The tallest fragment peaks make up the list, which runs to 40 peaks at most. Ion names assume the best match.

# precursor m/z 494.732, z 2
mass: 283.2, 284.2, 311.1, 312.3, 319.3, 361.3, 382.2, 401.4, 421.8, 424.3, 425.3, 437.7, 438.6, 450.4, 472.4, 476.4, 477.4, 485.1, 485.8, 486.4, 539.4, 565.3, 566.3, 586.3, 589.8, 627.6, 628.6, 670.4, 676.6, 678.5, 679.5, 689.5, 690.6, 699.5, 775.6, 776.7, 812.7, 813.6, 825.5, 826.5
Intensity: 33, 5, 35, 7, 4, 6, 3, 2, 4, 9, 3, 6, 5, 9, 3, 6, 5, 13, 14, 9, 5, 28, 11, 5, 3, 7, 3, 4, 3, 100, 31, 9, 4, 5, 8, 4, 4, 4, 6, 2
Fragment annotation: 678.5 y6; 311.1 b2; 283.2 a2 or y5²⁺; 679.5 y6 13C; 565.3 y5; 485.8 parent-H2O²⁺; 566.3 y5 13C; 450.4 y4; 424.3 b3; 825.5 y7; 539.4 b4; 319.3 y3; 670.4 b5; 425.3 b3 13C; 826.5 y7 13C
Peptide: YFLDMSGR
Posterior probability: 99%
Other candidates: none
PTMs: none | Explained intensity: 69% | Bond coverage: 5 of 7 | Residues whose order the peaks leave open: S6-R8

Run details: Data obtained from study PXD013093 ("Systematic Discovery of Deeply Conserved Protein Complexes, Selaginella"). The sample was taken from Selaginella moellendorffii. Recorded for this sample: run type: fraction series; material: green tissue; extract: native protein extract, size exclusion chromatography; fraction: SEC fraction 30. The protease used was trypsin. The instrument used was Orbitrap Fusion Lumos. Fragments were measured at unit resolution, so match them within 0.5 m/z.